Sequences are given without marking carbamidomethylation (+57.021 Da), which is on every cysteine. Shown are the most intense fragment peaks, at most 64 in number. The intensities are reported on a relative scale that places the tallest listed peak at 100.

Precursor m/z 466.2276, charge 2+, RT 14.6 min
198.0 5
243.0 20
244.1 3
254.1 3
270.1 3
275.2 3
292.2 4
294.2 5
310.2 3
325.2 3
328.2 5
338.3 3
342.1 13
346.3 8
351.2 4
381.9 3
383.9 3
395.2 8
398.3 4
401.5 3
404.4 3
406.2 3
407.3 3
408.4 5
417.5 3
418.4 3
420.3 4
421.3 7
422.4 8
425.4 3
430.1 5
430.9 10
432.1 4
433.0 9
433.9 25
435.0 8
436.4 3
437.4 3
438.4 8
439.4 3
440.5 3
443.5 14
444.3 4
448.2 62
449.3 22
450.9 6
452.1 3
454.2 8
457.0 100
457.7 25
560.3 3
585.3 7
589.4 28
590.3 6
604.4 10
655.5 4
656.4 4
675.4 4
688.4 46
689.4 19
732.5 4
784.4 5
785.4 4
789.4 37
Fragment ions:
  243.0 b2
  325.2 b3-NH3
  342.1 b3
Best match: QNVDAQEK 95%
Precursor error: -0.0 ppm
Intensity explained: 5%
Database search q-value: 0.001

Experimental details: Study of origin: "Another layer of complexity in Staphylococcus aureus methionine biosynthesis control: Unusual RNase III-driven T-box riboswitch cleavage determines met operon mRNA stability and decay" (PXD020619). Sample organism: Staphylococcus aureus subsp. aureus str. Newman. The protein sample was treated with trypsin for digestion. The spectra were recorded with CID fragmentation. Fragment masses are of low resolution, good to about 0.5 m/z.